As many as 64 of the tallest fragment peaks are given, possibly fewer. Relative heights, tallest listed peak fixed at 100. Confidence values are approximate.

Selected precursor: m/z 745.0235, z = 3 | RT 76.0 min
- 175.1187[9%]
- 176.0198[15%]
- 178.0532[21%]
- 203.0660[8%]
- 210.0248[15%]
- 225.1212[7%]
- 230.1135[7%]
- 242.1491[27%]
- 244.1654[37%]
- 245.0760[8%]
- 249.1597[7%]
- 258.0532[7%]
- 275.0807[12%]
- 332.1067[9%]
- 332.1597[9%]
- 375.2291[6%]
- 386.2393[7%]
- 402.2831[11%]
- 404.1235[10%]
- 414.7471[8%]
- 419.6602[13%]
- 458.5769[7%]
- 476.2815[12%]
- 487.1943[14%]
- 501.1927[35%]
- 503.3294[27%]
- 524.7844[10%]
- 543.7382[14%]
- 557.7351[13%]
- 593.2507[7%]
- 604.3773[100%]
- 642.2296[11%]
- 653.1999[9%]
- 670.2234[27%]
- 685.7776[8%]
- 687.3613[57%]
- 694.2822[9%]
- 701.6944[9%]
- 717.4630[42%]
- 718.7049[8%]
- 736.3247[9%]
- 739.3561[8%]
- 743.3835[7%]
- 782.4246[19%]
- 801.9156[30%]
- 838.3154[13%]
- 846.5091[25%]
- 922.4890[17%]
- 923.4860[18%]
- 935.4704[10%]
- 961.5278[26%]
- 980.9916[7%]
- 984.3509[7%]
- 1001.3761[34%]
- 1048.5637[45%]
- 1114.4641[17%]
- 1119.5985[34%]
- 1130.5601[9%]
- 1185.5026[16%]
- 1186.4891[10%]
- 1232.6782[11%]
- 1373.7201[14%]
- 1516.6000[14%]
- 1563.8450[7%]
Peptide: C(+57.02)NEEHPAYLASDEITTVRK - 0.99
Precursor mass error: +0.3 ppm
Cleavages seen: 13 of 18
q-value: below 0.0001
Organism: Homo sapiens
Neutral mass: 2232.049 Da
Order not shown by the fragments: C1-N2, E4-H5, P6-A7, V17-K19
Peak assignments:
- 175.1187[9%] "none"
- 176.0198[15%] "none"
- 178.0532[21%] "none"
- 203.0660[8%] "int SD"
- 210.0248[15%] "none"
- 225.1212[7%] "none"
- 230.1135[7%] "none"
- 242.1491[27%] "none"
- 244.1654[37%] "none"
- 245.0760[8%] "int DE"
- 249.1597[7%] "none"
- 258.0532[7%] "b2-NH3"
- 275.0807[12%] "b2"
- 332.1067[9%] "int SDE"
- 332.1597[9%] "int PAY"
- 375.2291[6%] "none"
- 386.2393[7%] "none"
- 402.2831[11%] "y3"
- 404.1235[10%] "b3"
- 414.7471[8%] "y7-H2O 2+"
- 419.6602[13%] "b7 2+"
- 458.5769[7%] "none"
- 476.2815[12%] "none"
- 487.1943[14%] "none"
- 501.1927[35%] "b8 2+"
- 503.3294[27%] "y4"
- 524.7844[10%] "y9 2+"
- 543.7382[14%] "none"
- 557.7351[13%] "b9 2+"
- 593.2507[7%] "b10 2+"
- 604.3773[100%] "y5"
- 642.2296[11%] "a5"
- 653.1999[9%] "b5-NH3"
- 670.2234[27%] "b5"
- 685.7776[8%] "none"
- 687.3613[57%] "none"
- 694.2822[9%] "b12 2+"
- 701.6944[9%] "none"
- 717.4630[42%] "y6"
- 718.7049[8%] "none"
- 736.3247[9%] "none"
- 739.3561[8%] "none"
- 743.3835[7%] "none"
- 782.4246[19%] "y14 2+"
- 801.9156[30%] "none"
- 838.3154[13%] "b7"
- 846.5091[25%] "y7"
- 922.4890[17%] "none"
- 923.4860[18%] "none"
- 935.4704[10%] "none"
- 961.5278[26%] "y8"
- 980.9916[7%] "none"
- 984.3509[7%] "b8-NH3"
- 1001.3761[34%] "b8"
- 1048.5637[45%] "y9"
- 1114.4641[17%] "b9"
- 1119.5985[34%] "y10"
- 1130.5601[9%] "none"
- 1185.5026[16%] "b10"
- 1186.4891[10%] "none"
- 1232.6782[11%] "y11"
- 1373.7201[14%] "none"
- 1516.6000[14%] "b13"
- 1563.8450[7%] "y14"

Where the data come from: Species in the dataset: Homo sapiens and Mus musculus. The enzyme used for digestion was trypsin. What were the spectra measured on? Q Exactive.